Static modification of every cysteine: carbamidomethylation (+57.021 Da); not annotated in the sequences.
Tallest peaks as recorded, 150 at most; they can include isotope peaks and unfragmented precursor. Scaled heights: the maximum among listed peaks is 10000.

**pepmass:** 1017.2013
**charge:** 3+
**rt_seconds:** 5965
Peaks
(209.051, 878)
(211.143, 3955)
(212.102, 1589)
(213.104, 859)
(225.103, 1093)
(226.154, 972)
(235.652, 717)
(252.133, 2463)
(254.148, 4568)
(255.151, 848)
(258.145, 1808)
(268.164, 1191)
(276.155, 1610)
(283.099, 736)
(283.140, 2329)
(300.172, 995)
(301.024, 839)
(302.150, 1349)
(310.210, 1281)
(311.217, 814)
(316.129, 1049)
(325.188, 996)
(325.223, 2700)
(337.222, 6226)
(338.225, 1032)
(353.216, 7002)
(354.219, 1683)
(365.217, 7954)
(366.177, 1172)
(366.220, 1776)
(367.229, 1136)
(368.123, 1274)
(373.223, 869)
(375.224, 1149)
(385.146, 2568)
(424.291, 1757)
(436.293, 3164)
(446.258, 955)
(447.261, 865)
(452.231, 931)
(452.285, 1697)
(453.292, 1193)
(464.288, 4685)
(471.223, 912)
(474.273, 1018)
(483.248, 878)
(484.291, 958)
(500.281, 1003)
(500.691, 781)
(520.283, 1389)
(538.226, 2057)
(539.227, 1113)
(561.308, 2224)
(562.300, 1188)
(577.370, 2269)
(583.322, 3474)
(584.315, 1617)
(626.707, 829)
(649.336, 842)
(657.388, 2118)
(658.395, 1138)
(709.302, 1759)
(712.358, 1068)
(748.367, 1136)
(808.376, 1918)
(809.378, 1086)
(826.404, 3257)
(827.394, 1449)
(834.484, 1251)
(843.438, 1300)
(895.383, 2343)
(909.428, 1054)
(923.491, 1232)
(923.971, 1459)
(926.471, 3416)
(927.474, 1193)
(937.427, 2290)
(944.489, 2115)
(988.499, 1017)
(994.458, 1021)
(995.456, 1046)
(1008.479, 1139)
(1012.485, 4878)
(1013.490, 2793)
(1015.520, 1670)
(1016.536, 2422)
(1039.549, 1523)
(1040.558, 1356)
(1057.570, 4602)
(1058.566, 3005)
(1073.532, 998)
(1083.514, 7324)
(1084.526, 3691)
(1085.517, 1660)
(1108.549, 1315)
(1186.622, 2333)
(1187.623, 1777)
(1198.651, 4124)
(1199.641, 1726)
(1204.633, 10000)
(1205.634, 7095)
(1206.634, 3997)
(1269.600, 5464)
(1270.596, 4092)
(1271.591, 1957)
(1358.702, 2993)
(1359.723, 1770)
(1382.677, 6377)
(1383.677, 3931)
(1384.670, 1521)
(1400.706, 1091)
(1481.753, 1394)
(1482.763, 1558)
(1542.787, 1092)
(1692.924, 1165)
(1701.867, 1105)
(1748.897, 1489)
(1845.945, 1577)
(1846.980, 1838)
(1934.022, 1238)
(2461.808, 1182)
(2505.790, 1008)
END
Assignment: KMLTSPNATIFPGPLVLWAWNEHAVEK
Posterior probability: 99%
PTMs: none; Calculated monoisotopic mass: 3048.5895 Da; Precursor mass error: -2.4 ppm; Cleavages seen: 20 of 26; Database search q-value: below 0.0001; From protein: 2-oxoglutarate:ferredoxin oxidoreductase delta subunit (forD, A0A0K2G932); Location: 59-85; Protein's organism: Nitrospira moscoviensis; Observed mass: 3048.582 Da
Identified fragments: int. PGP (252.133), y2-H2O (258.145), int. GPL (268.164), y2 (276.155), int. PNA (283.140), int. FPG (302.150), int. PLV (310.210), int. PGPL (365.217), int. PGPL iso1 (366.220), b3 (373.223), y3 (375.224), y4 (446.258), int. PGPLV (464.288), b4 (474.273), b10-H2O++ (520.283), b5 (561.308), int. PGPLVL (577.370), y5 (583.322), y6 (712.358), y7 (826.404), b8 (843.438), y16++ (923.491), b9-H2O (926.471), b9-H2O iso1 (927.474), b9 (944.489), y17-NH3++ (988.499), y8-H2O (994.458), y8-NH3 (995.456), y8 (1012.485), y8 iso1 (1013.490), b10-H2O (1039.549), b10-H2O iso1 (1040.558), b10 (1057.570), b10 iso1 (1058.566), y9 (1083.514), y9 iso1 (1084.526), b11-H2O (1186.622), b11-H2O iso1 (1187.623), b11 (1204.633), b11 iso1 (1205.634), b11 iso2 (1206.634), y10 (1269.600), y10 iso1 (1270.596), y10 iso2 (1271.591), b13 (1358.702), y11 (1382.677), y11 iso1 (1383.677), y11 iso2 (1384.670), y12 (1481.753), y12 iso1 (1482.763), y15 (1748.897), y16 (1845.945)

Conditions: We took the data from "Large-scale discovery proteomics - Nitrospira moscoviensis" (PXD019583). The analysed material came from Nitrospira moscoviensis. Sample conditions: run type: fraction series; strain: M-1; genome: NZ_CP011801.1; material: cells; medium: NOB mineral salts medium with nitrite; setting: membrane bioreactor, steady state; extract: soluble protein fraction, high pH reversed-phase fractionated; fraction: high pH fraction 8. Peptides were produced with trypsin as the protease. Spectra from Q Exactive.